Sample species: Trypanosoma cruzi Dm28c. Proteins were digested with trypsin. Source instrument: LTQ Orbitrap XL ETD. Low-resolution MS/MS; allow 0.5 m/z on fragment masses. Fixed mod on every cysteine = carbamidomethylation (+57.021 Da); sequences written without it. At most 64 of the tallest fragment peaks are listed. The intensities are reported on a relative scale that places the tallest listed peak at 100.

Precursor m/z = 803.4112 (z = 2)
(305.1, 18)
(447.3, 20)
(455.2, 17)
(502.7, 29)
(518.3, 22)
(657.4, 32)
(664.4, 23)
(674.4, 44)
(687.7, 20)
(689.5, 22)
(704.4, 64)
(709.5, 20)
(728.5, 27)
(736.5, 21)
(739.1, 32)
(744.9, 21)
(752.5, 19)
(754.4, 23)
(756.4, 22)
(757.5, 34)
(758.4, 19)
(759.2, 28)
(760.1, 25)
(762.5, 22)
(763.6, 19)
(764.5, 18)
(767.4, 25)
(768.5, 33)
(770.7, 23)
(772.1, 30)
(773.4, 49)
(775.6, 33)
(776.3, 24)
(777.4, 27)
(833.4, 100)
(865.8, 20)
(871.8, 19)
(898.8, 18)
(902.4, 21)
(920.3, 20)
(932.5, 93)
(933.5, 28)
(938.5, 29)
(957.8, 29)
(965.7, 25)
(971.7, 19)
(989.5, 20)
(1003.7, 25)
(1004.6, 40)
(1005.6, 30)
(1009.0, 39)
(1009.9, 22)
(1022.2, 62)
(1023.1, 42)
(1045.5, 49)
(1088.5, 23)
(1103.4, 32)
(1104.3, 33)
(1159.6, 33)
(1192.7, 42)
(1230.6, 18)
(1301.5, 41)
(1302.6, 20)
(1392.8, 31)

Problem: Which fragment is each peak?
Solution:
305.1,y3
447.3,y5
518.3,y6
704.4,y8
833.4,y9
932.5,y10
1045.5,y11
1192.7,y12
1392.8,y14
674.4,b6
773.4,b7
902.4,b8
1088.5,b10
1159.6,b11
1230.6,b12
1301.5,b13
657.4,b6-NH3
756.4,b7-NH3
989.5,a9
933.5,y10 isotope
1302.6,b13 isotope

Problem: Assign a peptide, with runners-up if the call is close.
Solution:
#1 NVAEFLVEDAAAASAK, probability 99%

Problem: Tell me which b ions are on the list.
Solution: b6, b7, b8, b10, b11, b12 and b13.

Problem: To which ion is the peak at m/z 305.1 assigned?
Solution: m/z: 305.1 | Ion: y3 | Description: the last 3 residues (SAK), charge 1+

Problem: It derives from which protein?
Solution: Intraflagellar transport protein 140 (TCDM_00461, V5BBR4), residues 1637 to 1652.

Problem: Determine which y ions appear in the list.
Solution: y3, y5, y6, y8, y9, y10, y11, y12 and y14.